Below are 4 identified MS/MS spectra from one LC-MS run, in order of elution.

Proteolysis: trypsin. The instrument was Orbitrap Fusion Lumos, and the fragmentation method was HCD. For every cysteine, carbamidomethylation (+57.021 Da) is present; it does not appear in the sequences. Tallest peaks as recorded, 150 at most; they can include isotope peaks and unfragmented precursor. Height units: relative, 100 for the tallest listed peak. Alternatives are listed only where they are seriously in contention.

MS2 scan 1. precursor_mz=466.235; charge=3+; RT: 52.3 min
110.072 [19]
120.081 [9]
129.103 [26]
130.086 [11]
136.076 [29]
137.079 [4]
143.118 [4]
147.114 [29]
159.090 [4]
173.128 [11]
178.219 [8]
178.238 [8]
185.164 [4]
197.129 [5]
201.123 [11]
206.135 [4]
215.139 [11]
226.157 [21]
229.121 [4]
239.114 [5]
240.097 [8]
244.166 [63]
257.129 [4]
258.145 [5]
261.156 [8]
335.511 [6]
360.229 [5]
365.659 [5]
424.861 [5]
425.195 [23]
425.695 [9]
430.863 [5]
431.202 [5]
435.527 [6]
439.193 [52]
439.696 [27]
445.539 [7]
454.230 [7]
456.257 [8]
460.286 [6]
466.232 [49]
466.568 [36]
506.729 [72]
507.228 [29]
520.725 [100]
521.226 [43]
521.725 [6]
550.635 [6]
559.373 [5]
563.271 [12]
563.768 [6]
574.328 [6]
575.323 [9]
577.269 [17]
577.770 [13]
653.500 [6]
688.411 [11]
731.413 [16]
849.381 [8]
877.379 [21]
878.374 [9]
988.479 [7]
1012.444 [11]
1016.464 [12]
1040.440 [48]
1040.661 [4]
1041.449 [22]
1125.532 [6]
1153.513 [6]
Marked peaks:
147.114	y(1)
244.166	y(2)
365.659	b(5)(2+)
877.379	b(6)
439.193	b(6)(2+)
1040.440	b(7)
520.725	b(7)(2+)
577.269	b(8)(2+)
129.103	y(1)-H2O
130.086	y(1)-NH3
226.157	y(2)-H2O
849.381	a(6)
1012.444	a(7)
466.232	prec(3+)
110.072	immonium H
120.081	immonium F
136.076	immonium Y
137.079	immonium Y 13C
439.696	b(6)(2+) 13C
466.568	prec(3+) 13C
521.226	b(7)(2+) 13C
521.725	b(7)(2+) 13C2
577.770	b(8)(2+) 13C
878.374	b(6) 13C
1041.449	b(7) 13C
Plausible peptides:
1) HFRECFYIPK (near certain, 99%)
Modifications: only the fixed ones
Neutral mass: 1395.683 Da

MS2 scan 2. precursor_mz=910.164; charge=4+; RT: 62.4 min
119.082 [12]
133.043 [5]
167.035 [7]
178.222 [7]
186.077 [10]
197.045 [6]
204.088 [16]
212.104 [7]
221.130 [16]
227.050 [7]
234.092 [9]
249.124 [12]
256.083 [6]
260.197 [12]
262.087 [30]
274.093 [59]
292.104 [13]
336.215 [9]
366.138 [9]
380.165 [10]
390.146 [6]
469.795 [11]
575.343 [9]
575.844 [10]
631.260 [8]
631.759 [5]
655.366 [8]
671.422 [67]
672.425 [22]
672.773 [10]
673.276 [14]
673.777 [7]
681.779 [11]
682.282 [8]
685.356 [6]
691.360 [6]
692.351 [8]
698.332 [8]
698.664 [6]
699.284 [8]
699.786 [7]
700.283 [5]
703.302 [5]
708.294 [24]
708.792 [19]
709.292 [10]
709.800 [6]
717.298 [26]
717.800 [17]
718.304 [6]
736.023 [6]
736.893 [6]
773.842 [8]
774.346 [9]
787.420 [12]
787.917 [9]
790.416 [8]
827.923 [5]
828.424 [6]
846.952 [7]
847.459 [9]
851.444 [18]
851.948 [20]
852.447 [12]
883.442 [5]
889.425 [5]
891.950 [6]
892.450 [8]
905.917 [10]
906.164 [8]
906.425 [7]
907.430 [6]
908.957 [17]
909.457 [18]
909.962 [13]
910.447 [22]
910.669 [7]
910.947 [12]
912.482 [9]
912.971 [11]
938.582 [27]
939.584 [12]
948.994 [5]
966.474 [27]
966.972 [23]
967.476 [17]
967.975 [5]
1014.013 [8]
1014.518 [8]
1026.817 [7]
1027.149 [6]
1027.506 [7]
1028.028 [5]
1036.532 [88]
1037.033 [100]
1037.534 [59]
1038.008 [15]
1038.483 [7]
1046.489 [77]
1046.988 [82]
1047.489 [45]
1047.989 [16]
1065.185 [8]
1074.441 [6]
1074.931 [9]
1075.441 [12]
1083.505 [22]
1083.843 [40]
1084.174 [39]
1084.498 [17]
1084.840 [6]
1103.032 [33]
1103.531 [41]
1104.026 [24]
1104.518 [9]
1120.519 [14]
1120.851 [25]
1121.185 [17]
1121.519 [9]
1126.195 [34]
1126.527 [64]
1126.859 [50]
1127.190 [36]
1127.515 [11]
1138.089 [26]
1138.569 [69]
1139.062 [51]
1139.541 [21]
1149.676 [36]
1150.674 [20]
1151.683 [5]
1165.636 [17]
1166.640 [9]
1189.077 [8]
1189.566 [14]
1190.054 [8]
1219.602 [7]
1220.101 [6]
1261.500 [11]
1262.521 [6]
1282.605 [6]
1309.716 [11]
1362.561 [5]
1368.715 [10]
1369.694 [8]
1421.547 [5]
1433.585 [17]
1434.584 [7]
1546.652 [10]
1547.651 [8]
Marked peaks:
671.422	y(6)
336.215	y(6)(2+)
938.582	y(9)
469.795	y(9)(2+)
1149.676	y(11)
575.343	y(11)(2+)
1309.716	y(12)
655.366	y(12)(2+)
736.893	y(13)(2+)
787.420	y(14)(2+)
851.444	y(16)(2+)
966.474	y(18)(2+)
1046.489	y(19)(2+)
1103.032	y(20)(2+)
1189.077	y(22)(2+)
1083.505	y(30)(3+)
1126.195	y(31)(3+)
262.087	b(2)
390.146	b(3)
774.346	b(7)
1261.500	b(11)
631.260	b(11)(2+)
1362.561	b(12)
681.779	b(12)(2+)
1433.585	b(13)
717.298	b(13)(2+)
773.842	b(14)(2+)
672.773	b(12)-H2O(2+)
673.276	b(12)-NH3(2+)
708.294	b(13)-H2O(2+)
1074.441	b(20)-H2O(2+)
1074.931	b(20)-NH3(2+)
234.092	a(2)
905.917	prec-NH3(4+)
212.104	int PN
133.043	immonium C(cam)
575.844	y(11)(2+) 13C
631.759	b(11)(2+) 13C
672.425	y(6) 13C
673.777	b(12)-NH3(2+) 13C
682.282	b(12)(2+) 13C
708.792	b(13)-H2O(2+) 13C
709.292	b(13)-H2O(2+) 13C2
709.800	b(13)-H2O(2+) 13C3
717.800	b(13)(2+) 13C
718.304	b(13)(2+) 13C2
787.917	y(14)(2+) 13C
851.948	y(16)(2+) 13C
852.447	y(16)(2+) 13C2
906.164	prec-NH3(4+) 13C
939.584	y(9) 13C
966.972	y(18)(2+) 13C
967.476	y(18)(2+) 13C2
967.975	y(18)(2+) 13C3
1046.988	y(19)(2+) 13C
1047.489	y(19)(2+) 13C2
1047.989	y(19)(2+) 13C3
1075.441	b(20)-NH3(2+) 13C
1083.843	y(30)(3+) 13C
1084.174	y(30)(3+) 13C2
1103.531	y(20)(2+) 13C
1104.026	y(20)(2+) 13C2
1104.518	y(20)(2+) 13C3
1126.527	y(31)(3+) 13C
1126.859	y(31)(3+) 13C2
1127.190	y(31)(3+) 13C3
1150.674	y(11) 13C
1151.683	y(11) 13C2
1434.584	b(13) 13C
Plausible peptides:
1) TCQGNGRWDGETAICDDGATYCPNPGIPLGTRK (near certain, 99%)
Modifications: only the fixed ones
Neutral mass: 3636.627 Da

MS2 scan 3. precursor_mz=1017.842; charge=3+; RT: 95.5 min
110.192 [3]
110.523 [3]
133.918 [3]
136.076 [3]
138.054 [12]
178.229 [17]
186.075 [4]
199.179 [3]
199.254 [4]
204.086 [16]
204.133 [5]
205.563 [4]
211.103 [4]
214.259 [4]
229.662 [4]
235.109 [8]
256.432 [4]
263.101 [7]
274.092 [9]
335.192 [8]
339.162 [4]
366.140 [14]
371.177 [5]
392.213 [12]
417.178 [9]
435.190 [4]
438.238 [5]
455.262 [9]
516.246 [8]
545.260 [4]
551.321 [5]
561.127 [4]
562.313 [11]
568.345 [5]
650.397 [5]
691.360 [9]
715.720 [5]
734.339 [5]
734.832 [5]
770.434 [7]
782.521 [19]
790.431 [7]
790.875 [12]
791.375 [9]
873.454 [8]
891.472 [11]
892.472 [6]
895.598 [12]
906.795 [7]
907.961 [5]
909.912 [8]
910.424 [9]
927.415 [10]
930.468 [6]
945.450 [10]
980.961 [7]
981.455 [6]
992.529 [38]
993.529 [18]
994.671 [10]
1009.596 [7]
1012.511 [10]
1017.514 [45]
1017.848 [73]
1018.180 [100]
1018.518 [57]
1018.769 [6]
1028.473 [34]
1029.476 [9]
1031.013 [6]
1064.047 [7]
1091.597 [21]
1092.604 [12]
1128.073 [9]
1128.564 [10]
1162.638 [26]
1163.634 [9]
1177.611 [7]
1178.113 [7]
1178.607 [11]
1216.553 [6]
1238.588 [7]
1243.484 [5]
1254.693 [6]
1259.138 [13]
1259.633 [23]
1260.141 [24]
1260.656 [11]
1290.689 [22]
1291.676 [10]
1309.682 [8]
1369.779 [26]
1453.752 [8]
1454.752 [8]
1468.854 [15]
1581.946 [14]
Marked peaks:
335.192	y(3)
392.213	y(4)
562.313	y(6)
691.360	y(7)
790.431	y(8)
891.472	y(9)
992.529	y(10)
1091.597	y(11)
1162.638	y(12)
1290.689	y(14)
1453.752	y(15)
1012.511	y(20)(2+)
235.109	b(4)(2+)
927.415	b(8)
1028.473	b(9)
1238.588	b(11)
909.912	b(16)(2+)
945.450	b(17)(2+)
980.961	b(18)(2+)
873.454	y(9)-H2O
734.339	b(13)-H2O(2+)
734.832	b(13)-NH3(2+)
790.875	b(14)-H2O(2+)
371.177	int PIC
136.076	immonium Y
791.375	b(14)-H2O(2+) 13C
892.472	y(9) 13C
981.455	b(18)(2+) 13C
993.529	y(10) 13C
1029.476	b(9) 13C
1092.604	y(11) 13C
1163.634	y(12) 13C
1454.752	y(15) 13C
Plausible peptides:
1) HYPANACLTPICSLYGAAVTTVEGIGSTK (near certain, 99%)
Modifications: only the fixed ones
Neutral mass: 3050.504 Da
Probable second peptide in the scan: QNLVLVCSQVLPLLLQAK [z=2] - b(4) 455.262, b(5) 568.345, y(8) 895.598, y(9) 994.671, b(11) 1254.693, y(12) 1369.779, y(13) 1468.854, y(14) 1581.946

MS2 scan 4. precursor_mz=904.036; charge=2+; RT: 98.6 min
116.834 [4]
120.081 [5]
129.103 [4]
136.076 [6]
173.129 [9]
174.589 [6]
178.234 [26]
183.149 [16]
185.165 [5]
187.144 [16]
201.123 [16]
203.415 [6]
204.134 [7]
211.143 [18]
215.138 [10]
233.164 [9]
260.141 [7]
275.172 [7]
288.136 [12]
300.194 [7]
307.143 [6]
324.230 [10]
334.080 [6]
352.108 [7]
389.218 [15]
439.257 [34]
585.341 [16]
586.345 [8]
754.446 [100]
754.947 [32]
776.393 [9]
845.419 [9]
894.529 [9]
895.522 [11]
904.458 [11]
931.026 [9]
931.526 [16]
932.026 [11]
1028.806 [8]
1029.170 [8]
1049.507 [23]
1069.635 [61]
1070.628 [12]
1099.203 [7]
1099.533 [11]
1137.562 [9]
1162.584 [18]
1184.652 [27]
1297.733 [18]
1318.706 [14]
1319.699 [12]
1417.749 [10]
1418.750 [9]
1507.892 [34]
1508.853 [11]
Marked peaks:
204.134	y(2)
275.172	y(3)
1069.635	y(11)
1184.652	y(12)
1297.733	y(13)
1507.892	y(15)
754.446	y(15)(2+)
201.123	b(2)
300.194	b(3)
129.103	y(1)-H2O
173.129	a(2)
895.522	prec-NH3(2+)
183.149	int PL-CO
211.143	int PL
324.230	int PLL
439.257	int PLLD
754.947	y(15)(2+) 13C
Plausible peptides:
1) SLVPLLDPDSGLLVLAGK (very likely, 90%)
Modifications: none
Neutral mass: 1806.057 Da